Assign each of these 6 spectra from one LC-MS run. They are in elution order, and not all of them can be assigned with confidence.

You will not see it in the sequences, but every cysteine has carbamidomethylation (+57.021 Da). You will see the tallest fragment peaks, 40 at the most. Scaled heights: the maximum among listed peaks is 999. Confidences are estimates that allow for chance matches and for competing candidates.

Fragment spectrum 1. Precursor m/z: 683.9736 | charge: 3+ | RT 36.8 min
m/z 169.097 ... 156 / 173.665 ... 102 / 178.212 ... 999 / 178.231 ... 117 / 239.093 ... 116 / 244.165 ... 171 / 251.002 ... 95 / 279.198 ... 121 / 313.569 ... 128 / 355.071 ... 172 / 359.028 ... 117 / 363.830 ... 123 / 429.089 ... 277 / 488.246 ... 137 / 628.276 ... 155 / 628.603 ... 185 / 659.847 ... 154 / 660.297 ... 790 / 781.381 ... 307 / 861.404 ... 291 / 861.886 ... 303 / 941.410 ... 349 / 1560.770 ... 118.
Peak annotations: y2 = 244.165; y13++ = 781.381; y14++ = 861.404; y15++ = 941.410; y16+++ = 660.297; b2 = 169.097
Peptide matches:
1. APCCGADVK(gg)AHHEVCPK [probable, 90%]
Formula: C83H132N28O27S3; Mass error: +0.5 ppm; Residues the ladder does not order: G5-C15, P16-K17

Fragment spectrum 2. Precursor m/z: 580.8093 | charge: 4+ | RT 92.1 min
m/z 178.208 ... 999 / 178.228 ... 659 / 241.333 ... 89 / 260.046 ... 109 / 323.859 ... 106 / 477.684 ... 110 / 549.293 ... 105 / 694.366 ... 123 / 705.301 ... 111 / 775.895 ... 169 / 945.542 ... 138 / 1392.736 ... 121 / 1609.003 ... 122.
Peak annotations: y8 = 945.542; y12++ = 694.366; y13++ = 775.895
Peptide matches:
1. DK(gg)LSVLYNEAQEELSALRK [uncertain, 60%]
2. another sequence or form [uncertain, 40%]

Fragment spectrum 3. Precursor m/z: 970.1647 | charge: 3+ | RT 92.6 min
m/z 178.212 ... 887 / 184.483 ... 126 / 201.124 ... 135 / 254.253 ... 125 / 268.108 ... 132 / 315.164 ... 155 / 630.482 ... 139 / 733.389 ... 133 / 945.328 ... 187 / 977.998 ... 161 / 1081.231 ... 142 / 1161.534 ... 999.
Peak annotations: y5 = 733.389; y9 = 1161.534; y15++ = 977.998; b2 = 201.124; b3 = 315.164
Peptide matches:
1. SLNLVDSPQPLLEK(gg)VPESDFQWPR [uncertain, 60%]
2. another sequence or form [uncertain, 40%]

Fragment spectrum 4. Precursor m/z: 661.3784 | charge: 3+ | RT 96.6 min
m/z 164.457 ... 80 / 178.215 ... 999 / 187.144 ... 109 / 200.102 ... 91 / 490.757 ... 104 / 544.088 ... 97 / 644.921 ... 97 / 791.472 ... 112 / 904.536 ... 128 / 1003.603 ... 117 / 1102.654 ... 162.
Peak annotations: y6 = 904.536; y7 = 1003.603; y8 = 1102.654; b2 = 200.102
Peptide matches:
1. AQENLNPLVVLNLFK(gg)R [probable, 90%]
Formula: C89H148N26O25; Mass error: +1.2 ppm; Residues the ladder does not order: A1-Q2, E3-L8, L11-R16

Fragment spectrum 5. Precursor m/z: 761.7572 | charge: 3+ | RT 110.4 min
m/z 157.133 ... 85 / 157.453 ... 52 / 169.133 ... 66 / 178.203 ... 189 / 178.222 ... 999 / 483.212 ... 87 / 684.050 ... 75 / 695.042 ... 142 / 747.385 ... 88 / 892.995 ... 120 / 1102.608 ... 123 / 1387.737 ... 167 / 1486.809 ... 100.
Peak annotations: y6 = 747.385; y8 = 1102.608; y11 = 1387.737; y12 = 1486.809; y15++ = 892.995; a2 = 157.133
Peptide matches:
1. ALQSVGQIVGEVLK(gg)QLTEEK [probable, 90%]
Formula: C99H171N27O34; Mass error: +0.7 ppm; Residues the ladder does not order: A1-V5, G6-I8, G10-V12, L13-K14, Q15-K20

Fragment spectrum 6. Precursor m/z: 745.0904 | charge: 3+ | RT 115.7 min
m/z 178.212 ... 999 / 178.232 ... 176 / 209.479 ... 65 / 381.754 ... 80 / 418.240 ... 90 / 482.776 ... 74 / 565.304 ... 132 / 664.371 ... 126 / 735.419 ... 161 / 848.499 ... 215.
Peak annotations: y4 = 418.240; y5 = 565.304; y6 = 664.371; y7 = 735.419; y8 = 848.499
Peptide matches:
1. GTIDVSK(gg)LVTGTVLAVFGSVR [probable, 90%]
Formula: C99H169N27O31; Mass error: +0.7 ppm; Residues the ladder does not order: G1-V13, G18-R21

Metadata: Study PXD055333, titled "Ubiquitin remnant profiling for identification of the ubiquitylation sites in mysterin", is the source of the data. Sample origin: Homo sapiens. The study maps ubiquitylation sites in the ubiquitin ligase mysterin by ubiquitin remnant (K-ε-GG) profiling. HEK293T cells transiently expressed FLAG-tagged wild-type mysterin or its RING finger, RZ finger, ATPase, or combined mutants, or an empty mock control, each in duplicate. Sample details: strain: HEK293T; material: cells; genotype: mysterin RING finger mutant (H4014N) overexpression; extract: K-ε-GG ubiquitin remnant peptide enrichment. Digestion of the proteins employed trypsin. Instrument and fragmentation method: Orbitrap Fusion Lumos, HCD.